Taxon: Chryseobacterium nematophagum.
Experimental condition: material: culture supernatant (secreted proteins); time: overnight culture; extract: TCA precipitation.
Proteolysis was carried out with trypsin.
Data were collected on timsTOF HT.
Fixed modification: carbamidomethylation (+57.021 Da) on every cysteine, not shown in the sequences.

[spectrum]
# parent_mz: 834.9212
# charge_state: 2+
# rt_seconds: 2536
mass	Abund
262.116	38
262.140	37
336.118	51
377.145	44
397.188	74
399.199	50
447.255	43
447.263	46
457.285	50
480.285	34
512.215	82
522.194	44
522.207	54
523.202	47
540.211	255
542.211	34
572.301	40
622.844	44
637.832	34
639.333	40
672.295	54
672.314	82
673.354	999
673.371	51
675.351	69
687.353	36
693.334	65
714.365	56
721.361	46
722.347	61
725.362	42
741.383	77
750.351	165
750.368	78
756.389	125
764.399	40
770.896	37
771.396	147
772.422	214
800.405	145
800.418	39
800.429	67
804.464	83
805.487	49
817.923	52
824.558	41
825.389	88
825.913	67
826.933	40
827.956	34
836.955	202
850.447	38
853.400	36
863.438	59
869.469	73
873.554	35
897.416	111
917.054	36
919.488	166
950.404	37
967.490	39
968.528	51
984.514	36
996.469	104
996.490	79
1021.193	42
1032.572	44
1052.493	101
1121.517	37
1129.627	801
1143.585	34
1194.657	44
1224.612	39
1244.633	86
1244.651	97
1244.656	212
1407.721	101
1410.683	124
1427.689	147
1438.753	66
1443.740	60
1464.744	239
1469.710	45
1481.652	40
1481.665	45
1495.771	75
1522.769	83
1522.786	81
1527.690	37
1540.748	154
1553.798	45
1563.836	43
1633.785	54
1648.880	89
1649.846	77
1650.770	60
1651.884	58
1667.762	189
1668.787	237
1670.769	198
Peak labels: 673.354 [y6] | 1129.627 [y10] | 540.211 [b5] | 1464.744 [y13] | 772.422 [y7] | 919.488 [y8] | 750.351 [b7] | 897.416 [b8] | 1244.651 [y11] | 512.215 [a5] | 996.490 [b9] | 825.913 [prec-H2O^2] | 336.118 [int. GYD] | 457.285 [int. PIFV] | 522.194 [b5-H2O] | 1032.572 [y9] | 447.255 [y4] | 262.116 [b3] | 262.140 [y2]
Likeliest peptide: GFGYDPIFVPEGKDK
Estimated confidence: firm
Calculated mass: 1667.8195 Da | Mass error: +5.0 ppm | Explained intensity: 39% | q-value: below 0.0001 | Species: Chryseobacterium nematophagum | Precursor neutral mass: 1667.828 Da | Stretches of unproven order: G1-F2, P10-E11, G12-K13, D14-K15